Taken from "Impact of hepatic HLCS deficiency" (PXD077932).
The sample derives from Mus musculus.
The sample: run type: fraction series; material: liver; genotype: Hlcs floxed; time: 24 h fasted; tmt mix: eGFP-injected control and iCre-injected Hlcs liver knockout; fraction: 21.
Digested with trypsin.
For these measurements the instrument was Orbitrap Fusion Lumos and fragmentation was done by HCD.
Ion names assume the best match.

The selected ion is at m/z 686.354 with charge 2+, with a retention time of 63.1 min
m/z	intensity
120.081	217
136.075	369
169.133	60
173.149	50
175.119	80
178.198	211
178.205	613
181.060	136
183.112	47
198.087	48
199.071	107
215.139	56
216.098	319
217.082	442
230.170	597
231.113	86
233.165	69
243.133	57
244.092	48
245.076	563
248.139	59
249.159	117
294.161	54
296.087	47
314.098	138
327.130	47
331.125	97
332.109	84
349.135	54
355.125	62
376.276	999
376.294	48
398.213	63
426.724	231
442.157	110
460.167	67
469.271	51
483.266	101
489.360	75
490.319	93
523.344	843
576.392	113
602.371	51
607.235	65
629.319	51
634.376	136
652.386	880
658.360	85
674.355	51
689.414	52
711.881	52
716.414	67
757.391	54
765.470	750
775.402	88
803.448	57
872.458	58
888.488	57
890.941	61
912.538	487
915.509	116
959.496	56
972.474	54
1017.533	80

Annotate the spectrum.
- 376.28: y1
- 523.34: y2
- 652.39: y3
- 765.47: y4
- 912.54: y5
- 245.08: b2
- 332.11: b3
- 460.17: b4
- 607.24: b5
- 634.38: y3-H2O
- 314.10: b3-H2O
- 442.16: b4-H2O
- 217.08: a2
- 198.09: SQ-H2O internal
- 215.14: LE-CO internal
- 216.10: SQ internal
- 243.13: LE internal
- 120.08: immonium F
- 230.17: whole tag

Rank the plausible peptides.
DESQFLEFK[TMT6plex]
Confidence: 0.99

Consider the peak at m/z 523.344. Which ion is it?
The identity of the m/z 523.344 peak is y2: the last 2 residues (FK), charge 1+.

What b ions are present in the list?
b2, b3, b4 and b5.

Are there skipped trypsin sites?
No site was missed.